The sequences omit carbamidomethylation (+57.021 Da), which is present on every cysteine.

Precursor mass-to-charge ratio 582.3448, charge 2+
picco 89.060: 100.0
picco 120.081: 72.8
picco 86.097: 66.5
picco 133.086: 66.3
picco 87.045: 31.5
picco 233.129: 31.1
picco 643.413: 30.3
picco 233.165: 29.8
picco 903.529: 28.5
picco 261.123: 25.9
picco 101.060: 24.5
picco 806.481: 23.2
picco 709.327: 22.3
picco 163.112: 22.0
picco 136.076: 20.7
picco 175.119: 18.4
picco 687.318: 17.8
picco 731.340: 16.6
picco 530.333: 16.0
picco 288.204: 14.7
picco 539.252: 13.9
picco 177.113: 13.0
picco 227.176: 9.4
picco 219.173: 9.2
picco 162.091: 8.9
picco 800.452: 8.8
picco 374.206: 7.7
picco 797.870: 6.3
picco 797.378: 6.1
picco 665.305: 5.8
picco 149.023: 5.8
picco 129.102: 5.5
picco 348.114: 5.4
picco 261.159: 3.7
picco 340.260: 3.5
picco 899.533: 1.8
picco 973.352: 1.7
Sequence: FLPYLLELR
How sure: 99%
Mods: none
Formula: C58H90N12O13
Calculated monoisotopic mass: 1162.6750 Da
Precursor error: +0.0 ppm
Bonds covered: 6 of 8
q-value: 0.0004
From protein: Stealth protein CR3 conserved region 3 domain-containing protein (LMXM_16_1050, E9AQR3)
Residues: 644-652
Protein's organism: Leishmania mexicana
Neutral mass: 1162.675 Da
Interpreted peaks:
picco 89.060: 100.0 (unassigned)
picco 120.081: 72.8 (Imm-F)
picco 86.097: 66.5 (Imm-L/I)
picco 133.086: 66.3 (unassigned)
picco 87.045: 31.5 (unassigned)
picco 233.129: 31.1 (int(PY-CO))
picco 643.413: 30.3 (y5)
picco 233.165: 29.8 (a2)
picco 903.529: 28.5 (y7)
picco 261.123: 25.9 (int(PY))
picco 101.060: 24.5 (unassigned)
picco 806.481: 23.2 (y6)
picco 709.327: 22.3 (unassigned)
picco 163.112: 22.0 (unassigned)
picco 136.076: 20.7 (Imm-Y)
picco 175.119: 18.4 (y1)
picco 687.318: 17.8 (unassigned)
picco 731.340: 16.6 (unassigned)
picco 530.333: 16.0 (y4)
picco 288.204: 14.7 (y2)
picco 539.252: 13.9 (unassigned)
picco 177.113: 13.0 (unassigned)
picco 227.176: 9.4 (int(LL))
picco 219.173: 9.2 (unassigned)
picco 162.091: 8.9 (unassigned)
picco 800.452: 8.8 (unassigned)
picco 374.206: 7.7 (int(LPY))
picco 797.870: 6.3 (unassigned)
picco 797.378: 6.1 (unassigned)
picco 665.305: 5.8 (unassigned)
picco 149.023: 5.8 (unassigned)
picco 129.102: 5.5 (unassigned)
picco 348.114: 5.4 (unassigned)
picco 261.159: 3.7 (b2)
picco 340.260: 3.5 (unassigned)
picco 899.533: 1.8 (unassigned)
picco 973.352: 1.7 (unassigned)

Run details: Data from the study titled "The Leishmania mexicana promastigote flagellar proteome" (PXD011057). The sample was sourced from Leishmania mexicana MHOM/GT/2001/U1103. The sample: run type: fraction series; time: promastigote stage; material: deflagellated cell bodies; extract: detergent-soluble (1% octylglucoside supernatant); fraction: gel slice 3. Peptides were produced with trypsin as the protease. Spectra from Q Exactive.